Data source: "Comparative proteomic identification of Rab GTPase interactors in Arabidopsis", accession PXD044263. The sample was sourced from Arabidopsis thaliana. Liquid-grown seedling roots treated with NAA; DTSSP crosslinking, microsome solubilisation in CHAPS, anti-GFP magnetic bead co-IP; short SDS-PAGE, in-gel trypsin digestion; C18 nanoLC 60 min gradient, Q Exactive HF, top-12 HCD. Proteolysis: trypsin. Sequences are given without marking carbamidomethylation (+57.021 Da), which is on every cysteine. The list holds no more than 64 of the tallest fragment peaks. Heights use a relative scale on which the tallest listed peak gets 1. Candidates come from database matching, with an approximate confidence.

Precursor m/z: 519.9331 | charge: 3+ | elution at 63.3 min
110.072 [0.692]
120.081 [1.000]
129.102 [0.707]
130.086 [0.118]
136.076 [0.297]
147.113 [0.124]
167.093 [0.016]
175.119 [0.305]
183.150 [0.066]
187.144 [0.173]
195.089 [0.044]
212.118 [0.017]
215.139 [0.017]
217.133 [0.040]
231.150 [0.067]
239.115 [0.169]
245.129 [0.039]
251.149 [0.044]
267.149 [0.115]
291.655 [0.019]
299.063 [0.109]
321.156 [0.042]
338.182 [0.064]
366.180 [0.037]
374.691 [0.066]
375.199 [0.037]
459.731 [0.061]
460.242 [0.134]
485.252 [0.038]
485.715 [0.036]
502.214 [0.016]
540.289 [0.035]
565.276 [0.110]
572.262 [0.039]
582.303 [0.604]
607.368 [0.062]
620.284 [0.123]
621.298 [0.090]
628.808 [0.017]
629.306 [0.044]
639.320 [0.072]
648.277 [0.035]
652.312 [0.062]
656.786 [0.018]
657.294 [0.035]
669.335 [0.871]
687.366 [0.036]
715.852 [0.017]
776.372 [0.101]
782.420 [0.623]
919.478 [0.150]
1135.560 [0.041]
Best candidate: KFFDTHLSPFYR (firm, 99%)
Modifications: none
Calculated monoisotopic mass: 1556.7776 Da
Explained intensity: 71%
Cleavages seen: 8 of 11
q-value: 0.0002
Residues the ladder does not order: K1-F3, D4-T5
Interpreted peaks:
- 110.07: immonium H
- 120.08: immonium F
- 136.08: immonium Y
- 175.12: y1
- 217.13: internal-PF-CO
- 239.12: internal-TH
- 245.13: internal-PF
- 251.15: internal-HL
- 291.66: y4(2+)
- 321.16: y2-NH3
- 338.18: y2
- 460.24: y7(2+)
- 485.25: y3
- 565.28: y4-NH3
- 582.30: y4
- 621.30: b5-H2O
- 639.32: b5
- 652.31: y5-NH3
- 669.34: y5
- 776.37: b6
- 782.42: y6
- 919.48: y7
- 1135.56: y9